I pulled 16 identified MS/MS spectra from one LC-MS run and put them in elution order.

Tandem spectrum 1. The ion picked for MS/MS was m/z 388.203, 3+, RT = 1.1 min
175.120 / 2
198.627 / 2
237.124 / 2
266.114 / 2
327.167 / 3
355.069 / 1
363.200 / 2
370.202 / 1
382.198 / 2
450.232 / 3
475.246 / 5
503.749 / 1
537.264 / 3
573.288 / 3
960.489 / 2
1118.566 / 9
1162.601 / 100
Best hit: (pyro)-QRRTTSSSTR
How sure: probable
Annotation: y4 450.232, y5 537.264, y3 363.200, y1 175.120, parent-H2O+++ 382.198

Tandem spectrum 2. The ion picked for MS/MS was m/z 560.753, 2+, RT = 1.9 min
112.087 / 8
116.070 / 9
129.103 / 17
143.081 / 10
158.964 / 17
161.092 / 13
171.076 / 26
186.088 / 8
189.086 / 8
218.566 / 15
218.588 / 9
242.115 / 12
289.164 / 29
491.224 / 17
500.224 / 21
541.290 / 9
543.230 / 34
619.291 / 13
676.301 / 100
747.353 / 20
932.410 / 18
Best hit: STANAGQSDNR
How sure: secure
Annotation: y6 676.301, y2 289.164, b2-H2O 171.076, y7 747.353, y9 932.410, y4 491.224, y5 619.291, a2 161.092, b3-H2O 242.115, b2 189.086, int AN 186.088, imm R-NH3 112.087

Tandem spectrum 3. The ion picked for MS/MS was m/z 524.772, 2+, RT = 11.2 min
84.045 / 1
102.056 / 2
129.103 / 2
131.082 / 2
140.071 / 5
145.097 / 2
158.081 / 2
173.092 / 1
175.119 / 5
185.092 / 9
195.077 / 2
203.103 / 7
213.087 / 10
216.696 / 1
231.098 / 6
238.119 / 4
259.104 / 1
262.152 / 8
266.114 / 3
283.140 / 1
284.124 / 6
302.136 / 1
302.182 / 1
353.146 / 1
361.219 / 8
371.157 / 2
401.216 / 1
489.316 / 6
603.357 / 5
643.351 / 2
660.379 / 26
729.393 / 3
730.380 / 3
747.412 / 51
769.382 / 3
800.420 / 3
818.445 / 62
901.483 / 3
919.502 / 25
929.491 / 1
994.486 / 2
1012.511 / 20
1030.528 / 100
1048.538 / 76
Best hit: ETASGNKVSR
How sure: secure
Annotation: parent 1048.538, y8 818.445, y7 747.412, y6 660.379, y9 919.502, b2-H2O 213.087, y2 262.152, y3 361.219, a2 203.103, b3-H2O 284.124, y4 489.316, b2 231.098, y5 603.357, y1 175.119, y7-H2O 729.393, y9-H2O 901.483, y7-NH3 730.380, b8-H2O 769.382, a1 102.056, b4-H2O 371.157, int TA-CO 145.097, y6-NH3 643.351, imm E-H2O 84.045, b3 302.136, y8-NH3++ 401.216, int TA 173.092, int SGN 259.104, y5++ 302.182

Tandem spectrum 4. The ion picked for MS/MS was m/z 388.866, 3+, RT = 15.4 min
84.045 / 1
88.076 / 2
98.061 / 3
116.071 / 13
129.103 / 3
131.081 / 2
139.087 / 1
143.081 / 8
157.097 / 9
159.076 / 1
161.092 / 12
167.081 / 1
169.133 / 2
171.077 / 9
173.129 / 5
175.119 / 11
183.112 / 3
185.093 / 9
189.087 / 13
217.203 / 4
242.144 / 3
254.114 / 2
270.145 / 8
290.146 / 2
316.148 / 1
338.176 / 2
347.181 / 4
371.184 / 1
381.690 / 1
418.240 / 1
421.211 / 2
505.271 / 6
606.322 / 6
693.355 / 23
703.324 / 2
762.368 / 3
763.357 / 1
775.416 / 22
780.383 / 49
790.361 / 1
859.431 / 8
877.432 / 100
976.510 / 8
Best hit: STVPSSTSKDR
How sure: secure
Annotation: y8 877.432, y7 780.383, y6 693.355, b2 189.087, a2 161.092, y1 175.119, int PS-CO 157.097, b2-H2O 171.077, int PS 185.093, y9 976.510, b3-H2O 270.145, y8-H2O 859.431, y4 505.271, y5 606.322, y6++ 347.181, y7-H2O 762.368, y2 290.146, y6-H2O++ 338.176, y3 418.240, y7-H2O++ 381.690, y7-NH3 763.357, int PS-H2O 167.081

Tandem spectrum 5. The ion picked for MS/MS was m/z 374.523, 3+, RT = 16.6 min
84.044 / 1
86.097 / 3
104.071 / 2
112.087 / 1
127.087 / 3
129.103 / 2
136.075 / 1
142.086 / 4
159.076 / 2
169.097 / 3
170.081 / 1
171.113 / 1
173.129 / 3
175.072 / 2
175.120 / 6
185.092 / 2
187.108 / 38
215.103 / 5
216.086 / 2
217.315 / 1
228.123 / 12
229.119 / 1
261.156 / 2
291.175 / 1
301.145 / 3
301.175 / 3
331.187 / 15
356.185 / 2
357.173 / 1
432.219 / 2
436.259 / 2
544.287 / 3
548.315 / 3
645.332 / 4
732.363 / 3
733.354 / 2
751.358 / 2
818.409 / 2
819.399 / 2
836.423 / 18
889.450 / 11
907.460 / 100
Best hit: DVASSTTRER
How sure: probable
Annotation: y8 907.460, a2 187.108, y7 836.423, y8-H2O 889.450, y1 175.120, b2 215.103, y5-NH3 645.332, y6-NH3 732.363, y4-NH3 544.287, int AS 159.076, y7-NH3 819.399, int SS 175.072, int VA 171.113, imm R-NH3 112.087, imm E-H2O 84.044

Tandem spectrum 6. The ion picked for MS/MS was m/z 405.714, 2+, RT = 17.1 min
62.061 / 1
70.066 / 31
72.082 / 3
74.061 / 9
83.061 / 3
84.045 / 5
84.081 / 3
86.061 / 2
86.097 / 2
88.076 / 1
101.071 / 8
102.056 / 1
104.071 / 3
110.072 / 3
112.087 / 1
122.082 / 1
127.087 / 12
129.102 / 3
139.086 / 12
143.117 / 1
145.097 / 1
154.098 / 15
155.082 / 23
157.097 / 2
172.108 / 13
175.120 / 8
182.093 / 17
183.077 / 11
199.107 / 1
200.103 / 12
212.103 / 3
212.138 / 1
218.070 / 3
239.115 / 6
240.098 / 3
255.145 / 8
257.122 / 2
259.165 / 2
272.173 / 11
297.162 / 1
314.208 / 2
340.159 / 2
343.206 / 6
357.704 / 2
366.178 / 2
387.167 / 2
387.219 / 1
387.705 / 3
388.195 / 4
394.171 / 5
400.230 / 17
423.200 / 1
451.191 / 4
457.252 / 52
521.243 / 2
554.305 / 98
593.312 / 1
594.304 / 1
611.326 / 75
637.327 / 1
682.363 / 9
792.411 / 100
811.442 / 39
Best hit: QAGPGGAPR
How sure: secure
Annotation: y6 554.305, y7 611.326, y5 457.252, imm P 70.066, int GP 155.082, b2-H2O 182.093, y4 400.230, a2 172.108, b2 200.103, int GP-CO 127.087, y2 272.173, b2-NH3 183.077, y8 682.363, y2-NH3 255.145, a1 101.071, y1 175.120, b3-H2O 239.115, y3 343.206, imm Q-NH3 84.045, b5-NH3 394.171, b6-NH3 451.191, int GPG 212.103, b3-NH3 240.098, b3 257.122, b7-H2O 521.243, y7-NH3 594.304, imm R-NH3 112.087

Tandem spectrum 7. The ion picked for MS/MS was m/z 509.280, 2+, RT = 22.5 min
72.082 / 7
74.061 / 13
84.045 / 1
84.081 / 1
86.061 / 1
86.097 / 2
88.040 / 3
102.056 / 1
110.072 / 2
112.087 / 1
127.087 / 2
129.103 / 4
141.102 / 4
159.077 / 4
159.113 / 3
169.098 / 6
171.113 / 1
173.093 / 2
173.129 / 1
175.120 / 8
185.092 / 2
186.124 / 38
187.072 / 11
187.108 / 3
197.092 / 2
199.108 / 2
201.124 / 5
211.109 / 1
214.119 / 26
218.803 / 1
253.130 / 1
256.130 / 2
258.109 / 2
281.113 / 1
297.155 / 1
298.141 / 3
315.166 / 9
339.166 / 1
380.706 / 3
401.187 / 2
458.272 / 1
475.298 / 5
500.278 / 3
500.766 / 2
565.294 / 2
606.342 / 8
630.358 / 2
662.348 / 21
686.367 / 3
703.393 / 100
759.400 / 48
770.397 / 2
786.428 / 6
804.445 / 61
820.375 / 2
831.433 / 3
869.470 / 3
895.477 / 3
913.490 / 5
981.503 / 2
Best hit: NVTPMATKR
How sure: secure
Annotation: y6 703.393, y7 804.445, a2 186.124, b2 214.119, imm T 74.061, b3 315.166, y5 606.342, y1 175.120, imm V 72.082, y7-H2O 786.428, y4 475.298, int VT 201.124, b3-NH3 298.141, y6-NH3 686.367, parent-H2O++ 500.278, int AT 173.093, parent-NH3++ 500.766, b2-NH3 197.092, int TPMA 401.187, int TP 199.108, int VT-CO 173.129, int TP-CO 171.113, b3-H2O 297.155, imm R-NH3 112.087, y4-NH3 458.272, imm K-NH3 84.081

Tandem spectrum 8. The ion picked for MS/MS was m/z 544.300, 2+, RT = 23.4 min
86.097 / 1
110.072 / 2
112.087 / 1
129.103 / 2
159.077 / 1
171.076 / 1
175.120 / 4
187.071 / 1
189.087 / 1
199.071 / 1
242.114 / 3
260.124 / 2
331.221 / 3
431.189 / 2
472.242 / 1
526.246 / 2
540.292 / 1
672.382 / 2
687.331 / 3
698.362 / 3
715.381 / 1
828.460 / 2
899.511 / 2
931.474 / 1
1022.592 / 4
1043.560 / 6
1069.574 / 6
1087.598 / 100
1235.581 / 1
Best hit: STALGTPERR
How sure: secure
Annotation: y1 175.120, y6-NH3 698.362, b3-H2O 242.114, y2 331.221, b3 260.124, y8 899.511, b2 189.087, y6 715.381, y4-NH3 540.292, b2-H2O 171.076, imm L/I 86.097, imm R-NH3 112.087

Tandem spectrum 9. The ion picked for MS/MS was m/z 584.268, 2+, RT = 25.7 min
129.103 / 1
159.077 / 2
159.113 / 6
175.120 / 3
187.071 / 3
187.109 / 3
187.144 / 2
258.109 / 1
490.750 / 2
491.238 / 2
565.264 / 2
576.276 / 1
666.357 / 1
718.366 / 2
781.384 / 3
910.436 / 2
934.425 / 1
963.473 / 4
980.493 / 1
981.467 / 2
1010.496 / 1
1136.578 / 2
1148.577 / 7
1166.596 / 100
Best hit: DAAEDYAKER
How sure: probable
Annotation: y1 175.120, b2 187.071, y6 781.384, y8++ 491.238, a2 159.077, y7 910.436, y8 981.467, y5 666.357, b3 258.109

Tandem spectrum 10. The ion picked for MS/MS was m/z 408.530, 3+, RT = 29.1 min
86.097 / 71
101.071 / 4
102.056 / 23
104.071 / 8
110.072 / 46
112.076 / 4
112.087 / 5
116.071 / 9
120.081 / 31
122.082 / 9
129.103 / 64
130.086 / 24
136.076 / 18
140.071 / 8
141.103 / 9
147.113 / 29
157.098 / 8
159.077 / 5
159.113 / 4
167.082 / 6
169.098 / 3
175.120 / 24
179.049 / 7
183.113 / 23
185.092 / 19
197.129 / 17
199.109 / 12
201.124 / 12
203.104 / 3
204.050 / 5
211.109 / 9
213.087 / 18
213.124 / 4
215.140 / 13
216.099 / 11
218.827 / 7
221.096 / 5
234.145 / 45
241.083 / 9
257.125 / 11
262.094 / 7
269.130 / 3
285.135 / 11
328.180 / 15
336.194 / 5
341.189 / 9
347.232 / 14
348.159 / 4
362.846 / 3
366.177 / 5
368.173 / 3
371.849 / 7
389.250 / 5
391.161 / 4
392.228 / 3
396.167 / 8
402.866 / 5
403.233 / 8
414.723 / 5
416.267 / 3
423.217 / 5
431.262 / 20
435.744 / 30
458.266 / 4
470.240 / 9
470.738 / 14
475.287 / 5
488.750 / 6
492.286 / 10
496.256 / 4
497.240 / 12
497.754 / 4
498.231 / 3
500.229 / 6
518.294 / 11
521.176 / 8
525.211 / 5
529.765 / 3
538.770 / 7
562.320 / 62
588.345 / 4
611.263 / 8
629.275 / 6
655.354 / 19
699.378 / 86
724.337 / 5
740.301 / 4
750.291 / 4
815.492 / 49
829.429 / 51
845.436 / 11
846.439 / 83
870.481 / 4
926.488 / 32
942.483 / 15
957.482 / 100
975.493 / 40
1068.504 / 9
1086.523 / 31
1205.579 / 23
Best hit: M(ox)TEFHSQISK
How sure: secure
Annotation: y8-H2O 957.482, y6 699.378, y7 846.439, imm L/I 86.097, y1-H2O 129.103, y5 562.320, y7-NH3 829.429, imm H 110.072, y2 234.145, y8 975.493, imm F 120.081, y1 147.113, y1-NH3 130.086, imm E 102.056, int IS-H2O 183.113, b2-CH4SO 185.092, y3 347.232, int IS 201.124, int SQ 216.099, int FH 285.135, y6-H2O++ 341.189, y9++ 538.770, int FHSQ 500.229, y7-H2O++ 414.723, y4 475.287, a2 221.096, y4-NH3 458.266, imm Q 101.071, y9-H2O++ 529.765

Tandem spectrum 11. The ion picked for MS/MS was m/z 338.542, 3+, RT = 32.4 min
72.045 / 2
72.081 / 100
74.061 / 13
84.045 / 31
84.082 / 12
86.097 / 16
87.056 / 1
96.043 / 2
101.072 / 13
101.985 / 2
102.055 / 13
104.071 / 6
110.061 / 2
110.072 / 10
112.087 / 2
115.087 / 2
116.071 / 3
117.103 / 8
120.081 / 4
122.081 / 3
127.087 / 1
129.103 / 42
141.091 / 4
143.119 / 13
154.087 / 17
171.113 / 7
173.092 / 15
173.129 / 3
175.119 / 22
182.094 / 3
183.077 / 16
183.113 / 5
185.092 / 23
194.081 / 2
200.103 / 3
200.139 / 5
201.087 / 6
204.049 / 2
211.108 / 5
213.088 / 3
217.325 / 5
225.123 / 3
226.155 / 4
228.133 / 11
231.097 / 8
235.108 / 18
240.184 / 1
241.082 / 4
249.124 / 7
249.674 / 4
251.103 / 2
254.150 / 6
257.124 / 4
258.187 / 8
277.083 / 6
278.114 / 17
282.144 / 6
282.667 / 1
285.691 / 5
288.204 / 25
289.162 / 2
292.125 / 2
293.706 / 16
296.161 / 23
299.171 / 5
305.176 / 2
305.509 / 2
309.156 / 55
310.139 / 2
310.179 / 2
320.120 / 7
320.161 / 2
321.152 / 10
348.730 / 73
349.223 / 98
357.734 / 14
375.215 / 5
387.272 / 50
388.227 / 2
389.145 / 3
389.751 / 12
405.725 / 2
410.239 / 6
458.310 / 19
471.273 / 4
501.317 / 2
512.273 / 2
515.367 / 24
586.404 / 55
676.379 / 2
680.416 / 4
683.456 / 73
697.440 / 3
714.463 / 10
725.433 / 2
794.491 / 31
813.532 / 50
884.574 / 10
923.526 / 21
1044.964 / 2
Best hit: EAVQAKVLR
How sure: secure
Annotation: imm V 72.081, y6-NH3++ 349.223, y5 586.404, y3 387.272, y7 813.532, imm E-H2O 84.045, y2 288.204, y4 515.367, y1 175.119, y5++ 293.706, b2-H2O 183.077, imm L/I 86.097, a2 173.092, y6++ 357.734, a1 102.055, imm Q 101.072, int AV-CO 143.119, imm K-NH3 84.082, int VQ 228.133, y6 714.463, y8 884.574, y4++ 258.187, int AV 171.113, b2 201.087, b3-H2O 282.144, int AVQ 299.171, int AK 200.139, y4-NH3++ 249.674, y6-NH3 697.440, int QA 200.103, imm R-NH3 112.087, b6-H2O++ 305.176

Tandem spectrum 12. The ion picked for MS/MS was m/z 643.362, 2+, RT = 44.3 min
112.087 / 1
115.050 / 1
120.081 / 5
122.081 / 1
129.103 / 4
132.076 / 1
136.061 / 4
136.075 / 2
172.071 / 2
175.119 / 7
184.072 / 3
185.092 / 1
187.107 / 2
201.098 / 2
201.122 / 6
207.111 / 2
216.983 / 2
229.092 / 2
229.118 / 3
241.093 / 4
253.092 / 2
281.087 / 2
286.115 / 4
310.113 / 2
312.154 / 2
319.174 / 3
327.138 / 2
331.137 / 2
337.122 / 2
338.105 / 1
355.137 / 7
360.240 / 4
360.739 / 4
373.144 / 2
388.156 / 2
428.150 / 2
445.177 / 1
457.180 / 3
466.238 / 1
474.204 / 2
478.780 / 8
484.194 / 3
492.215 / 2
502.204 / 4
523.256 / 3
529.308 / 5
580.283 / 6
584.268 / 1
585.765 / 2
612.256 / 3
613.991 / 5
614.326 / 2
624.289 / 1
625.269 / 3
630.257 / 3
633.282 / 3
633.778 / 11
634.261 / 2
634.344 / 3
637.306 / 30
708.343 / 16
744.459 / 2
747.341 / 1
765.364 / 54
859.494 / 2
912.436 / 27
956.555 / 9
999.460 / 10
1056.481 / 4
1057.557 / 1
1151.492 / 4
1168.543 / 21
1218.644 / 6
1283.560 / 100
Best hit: EVTPDQKLLSR
How sure: probable
Annotation: y8 956.555, y8++ 478.780, y1 175.119, a2 201.122, y9++ 529.308, parent-H2O++ 634.344, b2 229.118, y6 744.459, b3-H2O 312.154, y7 859.494, imm R-NH3 112.087

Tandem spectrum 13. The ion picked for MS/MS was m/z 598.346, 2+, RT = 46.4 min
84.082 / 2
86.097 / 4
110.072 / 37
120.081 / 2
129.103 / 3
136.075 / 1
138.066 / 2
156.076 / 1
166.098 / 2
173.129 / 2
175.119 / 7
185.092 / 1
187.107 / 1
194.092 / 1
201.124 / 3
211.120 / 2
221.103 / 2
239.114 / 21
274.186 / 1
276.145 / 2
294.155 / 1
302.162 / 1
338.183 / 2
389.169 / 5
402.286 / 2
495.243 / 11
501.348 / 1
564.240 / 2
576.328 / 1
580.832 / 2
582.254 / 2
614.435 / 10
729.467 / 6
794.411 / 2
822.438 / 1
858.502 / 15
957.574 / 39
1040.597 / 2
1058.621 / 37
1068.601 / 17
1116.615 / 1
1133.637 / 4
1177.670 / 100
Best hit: HTVEDLVKVR
How sure: secure
Annotation: y8 957.574, y9 1058.621, imm H 110.072, b2 239.114, y7 858.502, y5 614.435, y1 175.119, y6 729.467, imm L/I 86.097, int TV 201.124, int TV-CO 173.129, a2 211.120, b7 794.411, y3 402.286, imm K-NH3 84.082, b5-H2O 564.240, b3 338.183, b5 582.254, b2-H2O 221.103, y2 274.186, y4 501.348

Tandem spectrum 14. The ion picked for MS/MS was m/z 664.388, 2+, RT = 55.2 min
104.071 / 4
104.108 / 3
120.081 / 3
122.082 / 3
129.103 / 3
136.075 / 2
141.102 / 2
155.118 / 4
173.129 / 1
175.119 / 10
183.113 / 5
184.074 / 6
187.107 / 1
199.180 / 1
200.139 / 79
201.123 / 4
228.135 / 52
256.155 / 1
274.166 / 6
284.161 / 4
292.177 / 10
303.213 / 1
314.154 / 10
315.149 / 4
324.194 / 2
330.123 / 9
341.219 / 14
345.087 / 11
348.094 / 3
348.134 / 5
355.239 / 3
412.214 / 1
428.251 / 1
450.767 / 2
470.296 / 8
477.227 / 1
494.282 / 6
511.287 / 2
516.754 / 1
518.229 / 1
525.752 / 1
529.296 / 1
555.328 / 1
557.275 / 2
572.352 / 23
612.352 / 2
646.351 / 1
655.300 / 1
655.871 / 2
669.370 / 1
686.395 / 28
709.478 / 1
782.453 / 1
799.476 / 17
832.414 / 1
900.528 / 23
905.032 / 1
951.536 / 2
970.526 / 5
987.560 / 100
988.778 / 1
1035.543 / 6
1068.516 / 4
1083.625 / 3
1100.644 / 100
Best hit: NIISTLNPTAKR
How sure: secure
Annotation: y9 987.560, y10 1100.644, a2 200.139, b2 228.135, y6 686.395, y5 572.352, y8 900.528, y7 799.476, b3 341.219, y1 175.119, y9++ 494.282, int IS-H2O 183.113, y9-NH3 970.526, int IS 201.123, y10-NH3 1083.625, y8++ 450.767, b3-NH3 324.194, b5-H2O 511.287, parent-NH3++ 655.871, b4 428.251, b5 529.296, y7-NH3 782.453, y6-NH3 669.370, int IS-CO 173.129, y2 303.213, y5-NH3 555.328

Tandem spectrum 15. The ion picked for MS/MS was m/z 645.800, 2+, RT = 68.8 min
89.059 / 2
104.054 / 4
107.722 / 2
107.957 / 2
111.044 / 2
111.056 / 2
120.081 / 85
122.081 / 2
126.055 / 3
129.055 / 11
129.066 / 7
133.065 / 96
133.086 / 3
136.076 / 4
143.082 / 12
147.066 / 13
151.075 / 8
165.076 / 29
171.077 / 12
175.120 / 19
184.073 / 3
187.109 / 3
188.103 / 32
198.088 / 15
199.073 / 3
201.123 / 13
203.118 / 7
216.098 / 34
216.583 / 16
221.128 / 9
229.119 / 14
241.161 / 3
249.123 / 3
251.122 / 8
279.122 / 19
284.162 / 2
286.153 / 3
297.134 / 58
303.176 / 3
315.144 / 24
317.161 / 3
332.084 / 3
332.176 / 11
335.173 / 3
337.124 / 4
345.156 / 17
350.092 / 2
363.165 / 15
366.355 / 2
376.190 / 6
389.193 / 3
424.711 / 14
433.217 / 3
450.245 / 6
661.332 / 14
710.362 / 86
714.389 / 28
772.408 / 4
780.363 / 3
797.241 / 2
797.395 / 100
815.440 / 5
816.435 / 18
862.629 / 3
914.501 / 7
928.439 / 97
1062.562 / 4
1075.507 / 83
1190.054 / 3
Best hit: NTFMSPYFQR
How sure: secure
Annotation: y6 797.395, y7 928.439, y5 710.362, imm F 120.081, y8 1075.507, b2 216.098, a2 188.103, y1 175.120, b3-H2O 345.156, b3 363.165, b2-H2O 198.088, int TF-CO 221.128, y3 450.245, imm M 104.054, imm Y 136.076, y2 303.176, y6-NH3 780.363, y3-NH3 433.217, a3 335.173, int TF 249.123, b2-NH3 199.073, y2-NH3 286.153

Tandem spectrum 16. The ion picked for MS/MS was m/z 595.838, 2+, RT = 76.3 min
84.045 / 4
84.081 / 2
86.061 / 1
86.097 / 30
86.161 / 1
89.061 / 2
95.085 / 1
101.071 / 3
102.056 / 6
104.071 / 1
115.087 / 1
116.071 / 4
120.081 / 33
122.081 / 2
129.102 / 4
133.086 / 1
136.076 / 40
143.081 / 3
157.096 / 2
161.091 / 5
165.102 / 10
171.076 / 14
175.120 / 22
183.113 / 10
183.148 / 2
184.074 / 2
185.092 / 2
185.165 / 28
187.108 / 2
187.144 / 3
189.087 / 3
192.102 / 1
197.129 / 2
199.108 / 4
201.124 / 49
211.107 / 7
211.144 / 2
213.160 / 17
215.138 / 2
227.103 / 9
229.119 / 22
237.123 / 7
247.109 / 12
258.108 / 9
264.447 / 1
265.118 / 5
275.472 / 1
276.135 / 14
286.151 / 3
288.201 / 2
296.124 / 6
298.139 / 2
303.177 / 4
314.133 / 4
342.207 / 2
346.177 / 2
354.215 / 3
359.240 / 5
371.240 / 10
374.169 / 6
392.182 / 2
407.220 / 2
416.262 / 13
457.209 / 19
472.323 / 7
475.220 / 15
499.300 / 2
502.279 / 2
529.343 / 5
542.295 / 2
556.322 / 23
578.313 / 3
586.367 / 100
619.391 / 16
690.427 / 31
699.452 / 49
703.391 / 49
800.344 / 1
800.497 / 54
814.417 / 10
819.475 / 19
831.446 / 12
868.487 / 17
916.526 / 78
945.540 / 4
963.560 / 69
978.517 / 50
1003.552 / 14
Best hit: LVFQFGQPVR
How sure: secure
Annotation: y8 978.517, y6 703.391, imm F 120.081, imm L/I 86.097, a2 185.165, y5 556.322, y1 175.120, b2 213.160, y7 831.446, y7-NH3 814.417, y3 371.240, imm Q-NH3 84.045, imm Q 101.071, y3-NH3 354.215, y4 499.300
Further peaks fit a co-eluting peptide: STSPEAFLALR, charge 2, m/z 596.32; its peaks: b2 189.087, y3 359.240, y4 472.323, y5 619.391, y6 690.427, y7 819.475, y8 916.526

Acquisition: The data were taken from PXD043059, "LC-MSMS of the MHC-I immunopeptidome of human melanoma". Origin (species): Homo sapiens. Take into account that no protease digestion was applied to these peptides. Tandem mass spectra were obtained on orbitrap.